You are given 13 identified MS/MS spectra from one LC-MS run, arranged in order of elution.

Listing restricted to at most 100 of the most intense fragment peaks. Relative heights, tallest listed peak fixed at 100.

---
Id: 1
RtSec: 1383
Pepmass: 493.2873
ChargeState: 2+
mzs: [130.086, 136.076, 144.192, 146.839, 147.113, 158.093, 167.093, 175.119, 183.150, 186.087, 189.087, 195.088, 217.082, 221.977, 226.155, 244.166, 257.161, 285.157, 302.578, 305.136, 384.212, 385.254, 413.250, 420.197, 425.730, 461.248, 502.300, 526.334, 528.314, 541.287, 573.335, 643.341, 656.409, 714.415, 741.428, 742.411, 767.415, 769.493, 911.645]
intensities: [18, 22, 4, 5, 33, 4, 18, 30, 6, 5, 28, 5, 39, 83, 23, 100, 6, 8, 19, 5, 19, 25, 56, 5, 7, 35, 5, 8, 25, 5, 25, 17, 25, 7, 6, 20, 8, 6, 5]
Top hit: SEIKGGAVPK (0.99)
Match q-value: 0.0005
What each peak is: 130.086 (y1-NH3); 147.113 (y1); 186.087 (int. GGA); 189.087 (a2); 217.082 (b2); 226.155 (y2-H2O); 244.166 (y2); 285.157 (int. GGAV); 385.254 (y8²⁺); 528.314 (y6); 643.341 (b7); 656.409 (y7); 714.415 (a8); 742.411 (b8); 769.493 (y8)

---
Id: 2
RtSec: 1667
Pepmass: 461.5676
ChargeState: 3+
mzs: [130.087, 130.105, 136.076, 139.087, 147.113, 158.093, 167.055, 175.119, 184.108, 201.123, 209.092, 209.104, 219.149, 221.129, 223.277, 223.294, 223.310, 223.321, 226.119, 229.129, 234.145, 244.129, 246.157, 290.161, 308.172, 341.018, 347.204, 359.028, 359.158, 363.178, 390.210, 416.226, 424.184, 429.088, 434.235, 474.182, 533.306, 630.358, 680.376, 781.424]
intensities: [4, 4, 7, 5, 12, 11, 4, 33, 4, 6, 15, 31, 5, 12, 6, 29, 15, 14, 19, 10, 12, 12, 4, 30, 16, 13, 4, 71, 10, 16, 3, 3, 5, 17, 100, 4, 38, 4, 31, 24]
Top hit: DKDDKTFVSTAR (0.99)
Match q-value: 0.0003
What each peak is: 158.093 (y1-NH3); 175.119 (y1); 226.119 (b2-H2O); 229.129 (y2-NH3); 244.129 (b2); 246.157 (y2); 347.204 (y3); 359.158 (b3); 416.226 (y4-H2O); 434.235 (y4); 474.182 (b4); 533.306 (y5); 680.376 (y6); 781.424 (y7)

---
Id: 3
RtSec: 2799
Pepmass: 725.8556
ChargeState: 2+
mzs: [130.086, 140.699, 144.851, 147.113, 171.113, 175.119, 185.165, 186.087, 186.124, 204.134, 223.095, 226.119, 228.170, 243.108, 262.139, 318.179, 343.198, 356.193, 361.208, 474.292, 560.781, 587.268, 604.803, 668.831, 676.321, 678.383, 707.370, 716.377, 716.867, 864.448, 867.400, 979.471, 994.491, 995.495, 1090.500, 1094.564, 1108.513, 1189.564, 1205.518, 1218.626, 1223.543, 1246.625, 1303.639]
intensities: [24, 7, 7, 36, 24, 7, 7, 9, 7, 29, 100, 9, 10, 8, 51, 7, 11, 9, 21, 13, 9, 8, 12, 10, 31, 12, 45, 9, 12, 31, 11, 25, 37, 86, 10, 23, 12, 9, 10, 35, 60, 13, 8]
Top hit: VKDEDGEGFLVDK (0.99)
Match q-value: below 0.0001
What each peak is: 130.086 (y1-NH3); 147.113 (y1); 228.170 (b2); 262.139 (y2); 318.179 (int. GFL); 343.198 (b3); 361.208 (y3); 474.292 (y4); 587.268 (b5); 676.321 (y12²⁺); 678.383 (y6); 864.448 (y8); 979.471 (y9); 1090.500 (b10); 1108.513 (y10); 1189.564 (b11); 1223.543 (y11)

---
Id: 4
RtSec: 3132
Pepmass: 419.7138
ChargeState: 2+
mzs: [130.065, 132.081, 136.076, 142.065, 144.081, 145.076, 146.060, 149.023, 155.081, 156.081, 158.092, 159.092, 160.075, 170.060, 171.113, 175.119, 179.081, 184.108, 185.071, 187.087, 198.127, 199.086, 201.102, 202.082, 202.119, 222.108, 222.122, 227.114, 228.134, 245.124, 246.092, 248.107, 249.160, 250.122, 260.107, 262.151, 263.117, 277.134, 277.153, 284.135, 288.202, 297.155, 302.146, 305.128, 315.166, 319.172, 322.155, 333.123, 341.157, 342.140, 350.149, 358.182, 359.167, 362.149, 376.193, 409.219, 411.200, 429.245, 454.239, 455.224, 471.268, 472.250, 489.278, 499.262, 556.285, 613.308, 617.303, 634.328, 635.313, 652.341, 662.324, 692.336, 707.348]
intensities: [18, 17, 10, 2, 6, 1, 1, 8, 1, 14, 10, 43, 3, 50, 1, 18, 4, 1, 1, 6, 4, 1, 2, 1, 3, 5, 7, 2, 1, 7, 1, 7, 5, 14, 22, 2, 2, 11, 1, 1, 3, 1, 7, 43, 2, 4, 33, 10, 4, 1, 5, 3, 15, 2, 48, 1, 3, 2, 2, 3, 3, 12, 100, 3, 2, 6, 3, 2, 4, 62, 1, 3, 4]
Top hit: WYLGGSR (0.99)
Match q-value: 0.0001
What each peak is: 136.076 (Y immonium); 158.092 (y1-NH3); 159.092 (W immonium); 171.113 (int. LG); 175.119 (y1); 202.082 (int. GGS); 228.134 (int. LGG); 245.124 (y2-NH3); 249.160 (int. YL-CO); 262.151 (y2); 277.153 (int. YL); 302.146 (y3-NH3); 315.166 (int. LGGS); 319.172 (y3); 322.155 (a2); 350.149 (b2); 358.182 (y4-H2O); 359.167 (y4-NH3); 376.193 (y4); 411.200 (parent-NH3²⁺); 471.268 (y5-H2O); 472.250 (y5-NH3); 489.278 (y5); 634.328 (y6-H2O); 635.313 (y6-NH3); 652.341 (y6)

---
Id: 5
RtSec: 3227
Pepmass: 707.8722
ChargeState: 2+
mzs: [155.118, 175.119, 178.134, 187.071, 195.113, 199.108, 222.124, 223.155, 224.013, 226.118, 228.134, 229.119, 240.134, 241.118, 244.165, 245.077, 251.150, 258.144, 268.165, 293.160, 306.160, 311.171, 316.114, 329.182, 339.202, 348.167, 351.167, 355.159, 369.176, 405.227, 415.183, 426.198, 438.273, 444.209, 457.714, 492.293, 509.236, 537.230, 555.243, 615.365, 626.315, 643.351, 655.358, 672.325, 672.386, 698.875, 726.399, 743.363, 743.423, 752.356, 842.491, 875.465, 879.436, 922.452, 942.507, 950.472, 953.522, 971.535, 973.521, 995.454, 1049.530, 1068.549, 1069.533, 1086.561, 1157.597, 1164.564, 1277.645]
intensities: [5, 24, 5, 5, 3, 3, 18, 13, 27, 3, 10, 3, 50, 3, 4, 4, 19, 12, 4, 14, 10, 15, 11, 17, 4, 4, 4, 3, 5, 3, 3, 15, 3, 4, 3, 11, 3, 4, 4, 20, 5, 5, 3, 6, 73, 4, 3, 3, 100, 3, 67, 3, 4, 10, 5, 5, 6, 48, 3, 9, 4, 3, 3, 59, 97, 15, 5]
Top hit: EKADEVAGPLVMR (0.99)
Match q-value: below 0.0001
What each peak is: 175.119 (y1); 187.071 (int. AD); 226.118 (int. AGP); 228.134 (int. VAG); 229.119 (int. EV); 240.134 (b2-H2O); 241.118 (b2-NH3); 245.077 (int. DE); 258.144 (b2); 268.165 (int. GPL); 306.160 (y2); 311.171 (b3-H2O); 316.114 (int. ADE); 329.182 (b3); 339.202 (int. AGPL); 405.227 (y3); 415.183 (int. ADEV); 426.198 (b4-H2O); 444.209 (b4); 555.243 (b5-H2O); 615.365 (y5); 643.351 (y12²⁺); 655.358 (y6-NH3); 672.325 (b6); 672.386 (y6); 726.399 (y7-NH3); 743.363 (b7); 743.423 (y7); 842.491 (y8); 953.522 (y9-H2O); 971.535 (y9); 1068.549 (y10-H2O); 1069.533 (y10-NH3); 1086.561 (y10); 1157.597 (y11)

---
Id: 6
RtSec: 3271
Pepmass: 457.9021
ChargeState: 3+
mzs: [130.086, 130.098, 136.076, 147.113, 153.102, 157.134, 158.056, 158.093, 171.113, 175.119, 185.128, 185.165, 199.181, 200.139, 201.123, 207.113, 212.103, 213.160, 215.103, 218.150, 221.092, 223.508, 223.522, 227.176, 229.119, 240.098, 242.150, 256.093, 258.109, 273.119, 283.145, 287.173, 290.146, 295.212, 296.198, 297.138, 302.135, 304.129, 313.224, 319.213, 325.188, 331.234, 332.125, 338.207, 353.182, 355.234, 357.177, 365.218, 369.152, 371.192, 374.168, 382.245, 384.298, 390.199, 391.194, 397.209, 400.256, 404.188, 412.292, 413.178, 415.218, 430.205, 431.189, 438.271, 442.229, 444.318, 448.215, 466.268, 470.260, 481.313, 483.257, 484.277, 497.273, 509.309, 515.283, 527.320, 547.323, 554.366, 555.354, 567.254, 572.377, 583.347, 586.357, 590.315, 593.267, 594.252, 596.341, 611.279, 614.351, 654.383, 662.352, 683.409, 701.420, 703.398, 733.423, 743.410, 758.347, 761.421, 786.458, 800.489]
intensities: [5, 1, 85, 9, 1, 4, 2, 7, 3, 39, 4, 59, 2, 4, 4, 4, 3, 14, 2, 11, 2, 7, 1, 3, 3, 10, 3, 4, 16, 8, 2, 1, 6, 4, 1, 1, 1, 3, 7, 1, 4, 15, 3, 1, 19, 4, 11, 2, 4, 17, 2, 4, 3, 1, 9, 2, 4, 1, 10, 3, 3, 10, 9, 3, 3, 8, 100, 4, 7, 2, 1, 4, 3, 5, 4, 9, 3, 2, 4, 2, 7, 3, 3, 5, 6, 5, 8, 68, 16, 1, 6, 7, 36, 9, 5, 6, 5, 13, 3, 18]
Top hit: KALVDSFYGTDR (0.99)
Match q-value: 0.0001
What each peak is: 136.076 (Y immonium); 157.134 (int. AL-CO); 158.093 (y1-NH3); 175.119 (y1); 185.128 (int. AL); 200.139 (b2); 215.103 (int. VD); 221.092 (int. YG); 273.119 (y2-NH3); 290.146 (y2); 295.212 (b3-H2O); 296.198 (b3-NH3); 297.138 (y5-H2O²⁺); 302.135 (int. VDS); 313.224 (b3); 374.168 (y3-NH3); 384.298 (a4); 391.194 (y3); 412.292 (b4); 415.218 (int. LVDS); 430.205 (y4-H2O); 431.189 (y4-NH3); 448.215 (y4); 509.309 (b5-H2O); 527.320 (b5); 586.357 (a6); 593.267 (y5-H2O); 594.252 (y5-NH3); 596.341 (b6-H2O); 611.279 (y5); 614.351 (b6); 733.423 (a7); 743.410 (b7-H2O); 758.347 (y6); 761.421 (b7)
Likely co-fragmented peptide: IVEQLLAK (2+), giving 147.113 (y1); 213.160 (b2); 218.150 (y2); 331.234 (y3); 444.318 (y4); 470.260 (b4); 572.377 (y5); 583.347 (b5); 701.420 (y6); 800.489 (y7)

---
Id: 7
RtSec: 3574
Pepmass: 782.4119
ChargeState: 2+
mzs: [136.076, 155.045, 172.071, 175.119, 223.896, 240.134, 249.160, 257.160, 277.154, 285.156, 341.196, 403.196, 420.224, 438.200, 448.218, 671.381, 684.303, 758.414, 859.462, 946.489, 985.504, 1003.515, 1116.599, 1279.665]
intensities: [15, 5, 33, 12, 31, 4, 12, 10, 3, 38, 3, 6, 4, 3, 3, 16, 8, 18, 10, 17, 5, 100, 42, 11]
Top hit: GNIYIGSTSPSNVVR (0.99)
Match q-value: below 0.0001
What each peak is: 136.076 (Y immonium); 155.045 (b2-NH3); 172.071 (b2); 175.119 (y1); 249.160 (int. IY-CO); 257.160 (a3); 277.154 (int. IY); 285.156 (b3); 420.224 (a4); 448.218 (b4); 671.381 (y6); 758.414 (y7); 859.462 (y8); 946.489 (y9); 985.504 (y10-H2O); 1003.515 (y10); 1116.599 (y11); 1279.665 (y12)

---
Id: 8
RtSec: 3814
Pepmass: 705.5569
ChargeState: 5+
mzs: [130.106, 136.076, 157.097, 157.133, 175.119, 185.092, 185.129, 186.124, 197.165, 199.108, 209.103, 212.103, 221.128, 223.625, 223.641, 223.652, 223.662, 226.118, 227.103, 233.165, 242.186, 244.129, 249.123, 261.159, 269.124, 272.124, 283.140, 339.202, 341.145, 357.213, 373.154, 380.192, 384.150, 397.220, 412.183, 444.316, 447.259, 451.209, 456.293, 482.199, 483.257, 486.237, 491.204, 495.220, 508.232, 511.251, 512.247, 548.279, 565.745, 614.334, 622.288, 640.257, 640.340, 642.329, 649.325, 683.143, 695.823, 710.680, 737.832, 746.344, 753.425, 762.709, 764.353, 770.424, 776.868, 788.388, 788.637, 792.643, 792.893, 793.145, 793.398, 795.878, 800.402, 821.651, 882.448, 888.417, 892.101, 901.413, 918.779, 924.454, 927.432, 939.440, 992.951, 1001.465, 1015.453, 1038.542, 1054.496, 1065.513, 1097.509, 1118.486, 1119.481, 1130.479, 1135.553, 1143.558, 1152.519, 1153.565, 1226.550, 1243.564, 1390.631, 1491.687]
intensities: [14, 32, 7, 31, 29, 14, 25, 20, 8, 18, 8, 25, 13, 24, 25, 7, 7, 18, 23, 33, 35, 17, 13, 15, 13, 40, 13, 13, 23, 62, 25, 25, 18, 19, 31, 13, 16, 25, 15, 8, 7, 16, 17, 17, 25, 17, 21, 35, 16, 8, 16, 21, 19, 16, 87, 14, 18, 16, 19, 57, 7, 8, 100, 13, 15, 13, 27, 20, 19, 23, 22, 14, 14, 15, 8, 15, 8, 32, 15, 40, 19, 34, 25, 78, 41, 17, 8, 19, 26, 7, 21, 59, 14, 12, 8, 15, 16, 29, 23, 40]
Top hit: LKDPNGKPSGMIGVKPENAVTFIDNHDTGSTQR (0.99)
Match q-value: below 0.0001
What each peak is: 157.097 (int. GV); 175.119 (y1); 185.092 (int. PS); 186.124 (int. GK); 199.108 (int. PE-CO); 212.103 (int. PN); 221.128 (int. TF-CO); 227.103 (int. PE); 233.165 (int. FI-CO); 242.186 (b2); 244.129 (int. KD); 249.123 (int. TF); 261.159 (int. FI); 269.124 (int. PNG); 339.202 (b3-H2O); 341.145 (int. PEN); 357.213 (b3); 373.154 (int. PSGM); 384.150 (int. DPNG); 397.220 (int. PNGK); 412.183 (int. PENA); 451.209 (y8²⁺); 486.237 (int. PSGMI); 508.232 (y9²⁺); 511.251 (int. PENAV); 548.279 (y5); 565.745 (y10²⁺); 622.288 (y11²⁺); 649.325 (y6); 695.823 (y12²⁺); 710.680 (y19³⁺); 737.832 (y13-NH3²⁺); 746.344 (y13²⁺); 753.425 (b7); 762.709 (y21³⁺); 764.353 (y7); 795.878 (y14²⁺); 800.402 (y22³⁺); 888.417 (y16²⁺); 892.101 (y25³⁺); 901.413 (y8); 924.454 (y26³⁺); 992.951 (y18-NH3²⁺); 1001.465 (y18²⁺); 1015.453 (y9); 1065.513 (y19²⁺); 1130.479 (y10); 1143.558 (y21²⁺); 1226.550 (y11-NH3); 1243.564 (y11); 1390.631 (y12); 1491.687 (y13)

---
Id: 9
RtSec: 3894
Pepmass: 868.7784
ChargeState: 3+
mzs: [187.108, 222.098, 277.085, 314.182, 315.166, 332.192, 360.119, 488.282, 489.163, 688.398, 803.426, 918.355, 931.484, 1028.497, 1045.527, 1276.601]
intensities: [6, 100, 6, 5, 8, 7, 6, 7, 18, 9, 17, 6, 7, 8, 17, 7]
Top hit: ETM[Oxidation]EIVSNKEVIAVNQDSLGVQGK (0.90)
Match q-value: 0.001
What each peak is: 187.108 (y2-NH3); 277.085 (int. M[Oxidation]E); 314.182 (y3-H2O); 315.166 (y3-NH3); 332.192 (y3); 360.119 (b3-H2O); 488.282 (y5); 489.163 (b4-H2O); 688.398 (y7); 803.426 (y8); 931.484 (y9); 1028.497 (y10-NH3); 1045.527 (y10); 1276.601 (b11)

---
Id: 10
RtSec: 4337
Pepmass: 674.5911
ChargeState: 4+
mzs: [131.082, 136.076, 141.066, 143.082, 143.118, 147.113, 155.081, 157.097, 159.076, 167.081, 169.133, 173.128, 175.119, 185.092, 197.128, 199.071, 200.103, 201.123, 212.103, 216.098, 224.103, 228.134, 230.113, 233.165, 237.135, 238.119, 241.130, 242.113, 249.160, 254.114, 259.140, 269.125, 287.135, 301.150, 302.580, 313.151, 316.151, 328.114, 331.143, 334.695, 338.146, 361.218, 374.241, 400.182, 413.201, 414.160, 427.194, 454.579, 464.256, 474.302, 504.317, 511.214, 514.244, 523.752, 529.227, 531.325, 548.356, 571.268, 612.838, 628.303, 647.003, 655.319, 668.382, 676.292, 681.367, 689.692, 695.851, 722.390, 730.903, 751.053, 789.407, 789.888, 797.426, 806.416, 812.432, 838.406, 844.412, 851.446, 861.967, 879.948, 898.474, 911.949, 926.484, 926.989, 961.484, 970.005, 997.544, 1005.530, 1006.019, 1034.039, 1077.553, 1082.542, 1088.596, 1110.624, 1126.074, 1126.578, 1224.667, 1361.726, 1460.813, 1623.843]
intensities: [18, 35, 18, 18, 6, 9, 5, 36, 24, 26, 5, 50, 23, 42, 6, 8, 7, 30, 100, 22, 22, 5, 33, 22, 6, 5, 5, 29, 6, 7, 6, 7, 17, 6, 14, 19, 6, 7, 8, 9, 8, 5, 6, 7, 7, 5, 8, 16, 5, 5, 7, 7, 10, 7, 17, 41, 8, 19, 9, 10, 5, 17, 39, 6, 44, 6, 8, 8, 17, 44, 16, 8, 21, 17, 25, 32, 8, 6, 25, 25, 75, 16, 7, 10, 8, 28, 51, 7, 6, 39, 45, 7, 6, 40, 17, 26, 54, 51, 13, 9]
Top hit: ASAAGSPSGASEVYVHNLVTEHGLVSR (0.99)
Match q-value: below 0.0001
What each peak is: 131.082 (a2); 136.076 (Y immonium); 141.066 (b2-H2O); 143.082 (int. AA); 157.097 (int. SP-CO); 159.076 (b2); 167.081 (int. SP-H2O); 173.128 (int. VT-CO); 175.119 (y1); 185.092 (int. SP); 200.103 (int. AAG); 201.123 (int. VT); 212.103 (b3-H2O); 216.098 (int. AGS); 224.103 (int. GSP-H2O); 228.134 (int. NL); 230.113 (b3); 237.135 (int. VH); 242.113 (int. GSP); 287.135 (int. SAAG); 301.150 (b4); 313.151 (int. AGSP); 316.151 (int. SEV); 334.695 (y6²⁺); 361.218 (y3); 400.182 (int. PSGAS); 427.194 (b6-H2O); 454.579 (y12³⁺); 474.302 (y4); 514.244 (int. YVHN); 529.227 (int. PSGASE); 531.325 (y5); 612.838 (y11²⁺); 647.003 (y17³⁺); 668.382 (y6); 681.367 (y12²⁺); 689.692 (y19³⁺); 722.390 (y13-NH3²⁺); 730.903 (y13²⁺); 751.053 (y21³⁺); 797.426 (y7); 812.432 (y14²⁺); 861.967 (y15²⁺); 898.474 (y8); 926.484 (y16²⁺); 926.989 (y16²⁺ M+1); 961.484 (y17-NH3²⁺); 970.005 (y17²⁺); 997.544 (y9); 1005.530 (y18²⁺); 1034.039 (y19²⁺); 1077.553 (y20²⁺); 1110.624 (y10); 1126.074 (y21²⁺); 1126.578 (y21²⁺ M+1); 1224.667 (y11); 1361.726 (y12)

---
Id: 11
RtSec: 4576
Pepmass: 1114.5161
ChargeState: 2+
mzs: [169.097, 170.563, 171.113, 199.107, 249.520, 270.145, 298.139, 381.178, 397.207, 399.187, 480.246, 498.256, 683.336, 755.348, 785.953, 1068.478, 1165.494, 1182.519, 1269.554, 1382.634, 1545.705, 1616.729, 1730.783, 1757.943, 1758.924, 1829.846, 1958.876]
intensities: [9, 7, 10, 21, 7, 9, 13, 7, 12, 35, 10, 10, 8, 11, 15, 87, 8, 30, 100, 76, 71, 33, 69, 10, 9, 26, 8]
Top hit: TPAEVNAYLSNPSEYTNAMR (0.99)
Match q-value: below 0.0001
What each peak is: 169.097 (int. PA); 171.113 (a2); 199.107 (b2); 270.145 (b3); 298.139 (int. PAE); 381.178 (b4-H2O); 397.207 (int. PAEV); 399.187 (b4); 480.246 (b5-H2O); 498.256 (b5); 683.336 (b7); 755.348 (y6); 1068.478 (y9); 1165.494 (y10-NH3); 1182.519 (y10); 1269.554 (y11); 1382.634 (y12); 1545.705 (y13); 1616.729 (y14); 1730.783 (y15); 1829.846 (y16); 1958.876 (y17)

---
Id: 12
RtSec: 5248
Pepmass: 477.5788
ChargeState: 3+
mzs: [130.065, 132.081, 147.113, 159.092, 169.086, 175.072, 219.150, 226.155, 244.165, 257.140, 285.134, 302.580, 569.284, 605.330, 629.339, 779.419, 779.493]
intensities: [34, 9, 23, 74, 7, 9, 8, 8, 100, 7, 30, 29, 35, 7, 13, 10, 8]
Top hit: HFGLNWAFVDPK (0.90)
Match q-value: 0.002
What each peak is: 147.113 (y1); 159.092 (W immonium); 226.155 (y2-H2O); 244.165 (y2); 257.140 (a2); 285.134 (b2); 569.284 (b5); 605.330 (y5)

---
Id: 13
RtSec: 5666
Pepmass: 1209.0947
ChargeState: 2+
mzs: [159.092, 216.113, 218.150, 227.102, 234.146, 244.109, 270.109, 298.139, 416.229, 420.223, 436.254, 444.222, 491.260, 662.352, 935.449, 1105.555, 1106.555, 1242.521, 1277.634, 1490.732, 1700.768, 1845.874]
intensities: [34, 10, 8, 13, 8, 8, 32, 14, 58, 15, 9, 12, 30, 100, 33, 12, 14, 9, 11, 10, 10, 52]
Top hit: LSGWKPEEC[Carbamidomethyl]GAIENELIAWSK (0.90)
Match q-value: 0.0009
What each peak is: 159.092 (W immonium); 234.146 (y2); 416.229 (a4); 420.223 (y3); 444.222 (b4); 491.260 (y4); 1490.732 (y13); 1700.768 (b15); 1845.874 (y16)

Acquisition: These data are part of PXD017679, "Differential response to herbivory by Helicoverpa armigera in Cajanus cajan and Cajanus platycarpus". The sample is from Cajanus cajan. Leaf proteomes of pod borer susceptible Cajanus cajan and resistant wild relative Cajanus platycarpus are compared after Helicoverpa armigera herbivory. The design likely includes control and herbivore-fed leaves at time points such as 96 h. Leaf protein extraction, FASP digestion with trypsin, C18 stage-tip cleanup, LC-MS/MS on Q Exactive HF. Conditions of this sample: material: leaf. Proteolysis was carried out with trypsin. Instrument for these spectra: Q Exactive HF.